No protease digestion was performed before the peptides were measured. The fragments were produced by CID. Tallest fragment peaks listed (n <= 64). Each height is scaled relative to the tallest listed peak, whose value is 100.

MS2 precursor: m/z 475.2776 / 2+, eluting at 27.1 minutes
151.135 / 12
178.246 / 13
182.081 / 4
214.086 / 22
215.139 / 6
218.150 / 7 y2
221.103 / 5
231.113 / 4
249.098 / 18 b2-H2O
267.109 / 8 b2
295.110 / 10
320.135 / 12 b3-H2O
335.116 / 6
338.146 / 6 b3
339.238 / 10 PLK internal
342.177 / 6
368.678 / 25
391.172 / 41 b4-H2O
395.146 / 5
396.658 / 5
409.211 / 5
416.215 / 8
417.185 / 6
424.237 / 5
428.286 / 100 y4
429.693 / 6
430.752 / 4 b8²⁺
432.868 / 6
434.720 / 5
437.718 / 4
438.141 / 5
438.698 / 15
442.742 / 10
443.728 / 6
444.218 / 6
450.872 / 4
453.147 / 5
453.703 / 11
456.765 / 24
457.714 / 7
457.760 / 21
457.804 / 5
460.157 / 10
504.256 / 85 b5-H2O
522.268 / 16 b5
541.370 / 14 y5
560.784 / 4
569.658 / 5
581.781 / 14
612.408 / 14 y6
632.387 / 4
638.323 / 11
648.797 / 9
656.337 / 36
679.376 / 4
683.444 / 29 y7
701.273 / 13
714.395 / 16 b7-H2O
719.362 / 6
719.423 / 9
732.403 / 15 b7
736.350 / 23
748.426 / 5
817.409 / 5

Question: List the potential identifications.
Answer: EHAAIPLKA (99%)

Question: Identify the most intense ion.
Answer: The peak at m/z 428.286 belongs to y4, i.e. the last 4 residues (PLKA), charge 1+.